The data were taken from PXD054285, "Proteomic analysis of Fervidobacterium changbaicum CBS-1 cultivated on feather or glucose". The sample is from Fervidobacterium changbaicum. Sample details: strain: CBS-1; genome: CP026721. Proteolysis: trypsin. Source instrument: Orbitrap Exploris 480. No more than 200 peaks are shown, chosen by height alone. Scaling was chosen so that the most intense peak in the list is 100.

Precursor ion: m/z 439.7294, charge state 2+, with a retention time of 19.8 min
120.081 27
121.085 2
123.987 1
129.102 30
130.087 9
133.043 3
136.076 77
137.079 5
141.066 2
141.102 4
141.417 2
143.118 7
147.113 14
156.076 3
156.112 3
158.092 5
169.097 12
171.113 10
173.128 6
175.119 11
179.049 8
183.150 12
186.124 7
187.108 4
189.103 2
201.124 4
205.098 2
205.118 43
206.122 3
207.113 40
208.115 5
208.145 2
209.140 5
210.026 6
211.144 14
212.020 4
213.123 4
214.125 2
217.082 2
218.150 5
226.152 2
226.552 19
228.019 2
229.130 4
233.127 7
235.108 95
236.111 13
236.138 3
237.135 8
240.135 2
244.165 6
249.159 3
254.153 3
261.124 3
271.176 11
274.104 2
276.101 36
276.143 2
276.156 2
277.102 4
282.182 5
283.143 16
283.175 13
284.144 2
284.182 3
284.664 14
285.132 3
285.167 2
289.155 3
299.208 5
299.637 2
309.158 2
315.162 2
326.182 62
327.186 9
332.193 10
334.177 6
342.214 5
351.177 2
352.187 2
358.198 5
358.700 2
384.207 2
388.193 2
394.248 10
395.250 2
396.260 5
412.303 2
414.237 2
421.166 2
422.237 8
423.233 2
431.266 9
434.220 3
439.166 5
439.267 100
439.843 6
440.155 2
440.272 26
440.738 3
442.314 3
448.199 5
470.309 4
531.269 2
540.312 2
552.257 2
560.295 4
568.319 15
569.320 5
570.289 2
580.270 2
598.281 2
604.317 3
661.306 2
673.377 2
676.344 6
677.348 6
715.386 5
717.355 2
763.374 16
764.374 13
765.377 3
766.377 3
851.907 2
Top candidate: YFHVNAK
Assignment confidence: secure, 99%
Alternative assignments: none in contention
Mods: none
Formula: C42H59N11O10
Mass error: -0.4 ppm
Protein match: Radical SAM protein (CBS1_00705, A0ABX5QPT7)
Organism: Fervidobacterium changbaicum
Observed mass: 877.444 Da
Order taken from the database: none
Labelled peaks: 147.11: y1, 218.15: y2, 332.19: y3, 431.27: y4, 568.32: y5, 284.66: y5²⁺, 715.39: y6, 358.20: y6²⁺, 448.20: b3, 661.31: b5, 129.10: y1-H2O, 130.09: y1-NH3, 201.12: y2-NH3, 414.24: y4-NH3, 283.14: a2, 351.18: internal-HVN, 120.08: imm F, 136.08: imm Y, 121.09: imm F M+1, 137.08: imm Y M+1, 284.14: a2 M+1, 285.17: y5²⁺ M+1, 358.70: y6²⁺ M+1, 569.32: y5 M+1